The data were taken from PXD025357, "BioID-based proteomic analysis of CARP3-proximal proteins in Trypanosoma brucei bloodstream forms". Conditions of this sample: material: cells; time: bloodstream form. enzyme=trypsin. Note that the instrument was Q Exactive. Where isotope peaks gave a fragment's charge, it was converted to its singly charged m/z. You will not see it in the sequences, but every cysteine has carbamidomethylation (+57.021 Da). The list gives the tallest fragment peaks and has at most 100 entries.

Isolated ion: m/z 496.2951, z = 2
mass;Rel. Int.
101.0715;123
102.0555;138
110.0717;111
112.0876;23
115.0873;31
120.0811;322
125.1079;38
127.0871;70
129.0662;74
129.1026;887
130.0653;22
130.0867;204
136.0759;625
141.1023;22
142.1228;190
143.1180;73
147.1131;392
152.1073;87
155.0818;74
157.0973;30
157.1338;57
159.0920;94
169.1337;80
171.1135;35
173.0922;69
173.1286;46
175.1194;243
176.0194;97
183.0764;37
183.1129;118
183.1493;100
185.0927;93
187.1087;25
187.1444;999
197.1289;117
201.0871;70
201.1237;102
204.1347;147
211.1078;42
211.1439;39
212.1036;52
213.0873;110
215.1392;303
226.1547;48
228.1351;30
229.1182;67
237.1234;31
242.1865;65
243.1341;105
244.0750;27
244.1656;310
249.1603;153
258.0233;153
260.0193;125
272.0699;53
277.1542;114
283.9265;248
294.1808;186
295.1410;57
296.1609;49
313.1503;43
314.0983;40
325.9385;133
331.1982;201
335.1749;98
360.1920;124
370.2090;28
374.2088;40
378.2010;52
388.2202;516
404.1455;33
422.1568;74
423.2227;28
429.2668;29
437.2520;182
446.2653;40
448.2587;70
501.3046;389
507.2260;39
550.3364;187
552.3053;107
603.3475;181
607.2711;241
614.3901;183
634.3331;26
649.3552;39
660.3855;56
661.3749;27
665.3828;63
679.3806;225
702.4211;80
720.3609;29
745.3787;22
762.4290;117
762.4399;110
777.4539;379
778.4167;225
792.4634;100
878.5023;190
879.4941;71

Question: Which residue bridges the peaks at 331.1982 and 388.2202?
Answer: Observed 57.0220, residue mass 57.0215, matched to glycine (G).

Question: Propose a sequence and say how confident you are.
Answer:
- LTYLLGPSK, probability 98%

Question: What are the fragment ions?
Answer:
129.1026 → y1-H2O
130.0867 → y1-NH3
136.0759 → imm Y
147.1131 → y1
187.1444 → a2
197.1289 → b2-H2O
215.1392 → b2
331.1982 → y3
360.1920 → b3-H2O
370.2090 → y4-H2O
378.2010 → b3
388.2202 → y4
501.3046 → y5
614.3901 → y6
777.4539 → y7
878.5023 → y8

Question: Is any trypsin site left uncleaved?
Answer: No.